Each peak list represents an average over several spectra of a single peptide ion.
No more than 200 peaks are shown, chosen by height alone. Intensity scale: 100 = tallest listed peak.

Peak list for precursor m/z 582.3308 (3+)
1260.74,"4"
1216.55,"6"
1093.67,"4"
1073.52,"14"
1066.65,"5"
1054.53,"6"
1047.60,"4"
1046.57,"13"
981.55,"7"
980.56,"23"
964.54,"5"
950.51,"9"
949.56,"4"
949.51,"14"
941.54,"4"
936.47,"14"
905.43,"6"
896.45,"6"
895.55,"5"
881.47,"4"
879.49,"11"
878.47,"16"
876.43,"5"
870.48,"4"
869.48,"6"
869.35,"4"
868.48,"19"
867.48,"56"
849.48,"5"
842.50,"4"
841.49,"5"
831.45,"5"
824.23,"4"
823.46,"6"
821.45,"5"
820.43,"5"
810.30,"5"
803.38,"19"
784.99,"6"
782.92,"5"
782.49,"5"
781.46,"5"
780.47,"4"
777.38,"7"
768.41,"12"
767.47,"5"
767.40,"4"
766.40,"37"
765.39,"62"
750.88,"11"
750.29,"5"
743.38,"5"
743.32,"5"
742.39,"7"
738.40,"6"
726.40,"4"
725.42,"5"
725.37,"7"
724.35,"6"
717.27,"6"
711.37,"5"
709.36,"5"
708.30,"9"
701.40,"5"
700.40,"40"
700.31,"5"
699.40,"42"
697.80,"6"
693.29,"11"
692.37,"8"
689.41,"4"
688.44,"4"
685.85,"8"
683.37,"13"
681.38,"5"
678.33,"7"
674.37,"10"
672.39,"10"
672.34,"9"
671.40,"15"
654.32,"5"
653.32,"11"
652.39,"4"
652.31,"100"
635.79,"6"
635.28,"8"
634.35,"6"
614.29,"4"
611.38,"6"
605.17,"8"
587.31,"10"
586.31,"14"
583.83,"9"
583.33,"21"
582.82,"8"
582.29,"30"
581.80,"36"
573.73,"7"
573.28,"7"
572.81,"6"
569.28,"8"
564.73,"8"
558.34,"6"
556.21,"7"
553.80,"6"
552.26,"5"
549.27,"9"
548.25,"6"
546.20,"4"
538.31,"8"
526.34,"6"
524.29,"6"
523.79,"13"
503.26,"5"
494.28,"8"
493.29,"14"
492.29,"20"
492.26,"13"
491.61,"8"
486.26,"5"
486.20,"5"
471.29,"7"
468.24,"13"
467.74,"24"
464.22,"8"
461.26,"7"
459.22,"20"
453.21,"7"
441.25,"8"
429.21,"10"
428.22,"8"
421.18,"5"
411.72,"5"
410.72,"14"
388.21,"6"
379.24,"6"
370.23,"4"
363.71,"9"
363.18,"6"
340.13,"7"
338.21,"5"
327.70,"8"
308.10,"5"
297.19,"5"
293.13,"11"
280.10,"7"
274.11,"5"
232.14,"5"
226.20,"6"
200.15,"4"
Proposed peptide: KGALTDIPAILC(+57.02)FVAR (confidence 99%)
PTMs: carbamidomethylation on C12
Elemental formula: C79H133N21O21S
Explained intensity: 40%
Cleavages seen: 9 of 15
Stretches of unproven order: K1-L4, F13-R16
Assignments:
  370.23 b4
  421.18 LC(+57.02)F internal
  471.29 b5
  492.29 y4
  493.29 y4 iso1
  523.79 y9 2+
  524.29 y9 2+ iso1
  538.31 b11-H2O 2+
  569.28 b6-NH3
  586.31 b6
  587.31 b6 iso1
  635.28 y5-NH3
  652.31 y5
  653.32 y5 iso1
  654.32 y5 iso2
  671.40 a7
  672.39 a7 iso1
  681.38 b7-H2O
  692.37 b13-NH3 2+
  699.40 b7
  765.39 y6
  766.40 y6 iso1
  767.40 y6 iso2
  849.48 b9-H2O
  867.48 b9
  868.48 b9 iso1
  869.48 b9 iso2
  870.48 b9 iso3
  878.47 y7
  879.49 y7 iso1
  949.51 y8
  950.51 y8 iso1
  980.56 b10
  981.55 b10 iso1
  1046.57 y9
  1093.67 b11

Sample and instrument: This one is from Zea mays. Fragmentation mode: CID.